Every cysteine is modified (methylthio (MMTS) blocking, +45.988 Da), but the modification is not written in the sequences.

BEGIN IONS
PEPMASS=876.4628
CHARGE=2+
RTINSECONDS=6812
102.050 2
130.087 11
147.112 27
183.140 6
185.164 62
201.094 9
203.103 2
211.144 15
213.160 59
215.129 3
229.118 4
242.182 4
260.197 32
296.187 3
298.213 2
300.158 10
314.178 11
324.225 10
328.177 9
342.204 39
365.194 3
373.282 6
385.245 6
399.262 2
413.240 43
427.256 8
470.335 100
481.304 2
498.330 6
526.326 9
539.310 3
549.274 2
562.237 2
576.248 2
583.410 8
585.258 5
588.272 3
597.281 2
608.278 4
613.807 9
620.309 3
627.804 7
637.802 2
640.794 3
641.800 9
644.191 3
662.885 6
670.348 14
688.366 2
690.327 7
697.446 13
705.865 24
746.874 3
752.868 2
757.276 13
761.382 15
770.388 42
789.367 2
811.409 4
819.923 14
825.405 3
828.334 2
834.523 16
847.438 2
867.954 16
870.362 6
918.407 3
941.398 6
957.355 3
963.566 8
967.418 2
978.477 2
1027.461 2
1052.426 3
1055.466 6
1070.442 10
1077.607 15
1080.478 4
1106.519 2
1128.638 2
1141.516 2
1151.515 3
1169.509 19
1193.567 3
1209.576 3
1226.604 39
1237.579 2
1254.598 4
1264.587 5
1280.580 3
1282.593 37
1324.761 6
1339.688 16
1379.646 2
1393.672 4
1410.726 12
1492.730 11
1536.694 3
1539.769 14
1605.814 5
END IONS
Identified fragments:
  147.112 y1
  260.197 y2
  373.282 y3
  470.335 y4
  834.523 y7
  963.566 y8
  1077.607 y9
  539.310 y9++
  1226.604 y10
  613.807 y10++
  1339.688 y11
  670.348 y11++
  1410.726 y12
  705.865 y12++
  1539.769 y13
  770.388 y13++
  819.923 y14++
  213.160 b2
  342.204 b3
  413.240 b4
  526.326 b5
  789.367 b7
  918.407 b8
  1055.466 b9
  1169.509 b10
  585.258 b10++
  1282.593 b11
  641.800 b11++
  1379.646 b12
  690.327 b12++
  1492.730 b13
  746.874 b13++
  1605.814 b14
  130.087 y1-NH3
  1209.576 y10-NH3
  761.382 y13-H2O++
  811.409 y14-NH3++
  576.248 b10-H2O++
  1264.587 b11-H2O
  185.164 a2
  385.245 a4
  498.330 a5
  1141.516 a10
  1254.598 a11
  867.954 precursor-NH3++
  211.144 int(IP)
  229.118 int(VE)
  300.158 int(VEA)
  365.194 int(HNI)
Interpretation: LVEALCNEHNIPLIK (firm, 99%)
Modified residues: only the fixed ones | Chemical formula: C77H130N20O22S2 | Calculated monoisotopic mass: 1750.9110 Da | Precursor error: +0.0 ppm | Intensity explained: 79% | From protein: 40S ribosomal protein S12 (HPBE_LOCUS12726, A0A183FWC6) | Protein positions: 72-86

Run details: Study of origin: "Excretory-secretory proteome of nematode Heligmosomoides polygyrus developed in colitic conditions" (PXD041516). The biological material was derived from Heligmosomoides polygyrus bakeri. Recorded for this sample: material: excretory-secretory products; time: L4 stage (6 days post infection). The protease here was trypsin. Recorded on LTQ Orbitrap Elite.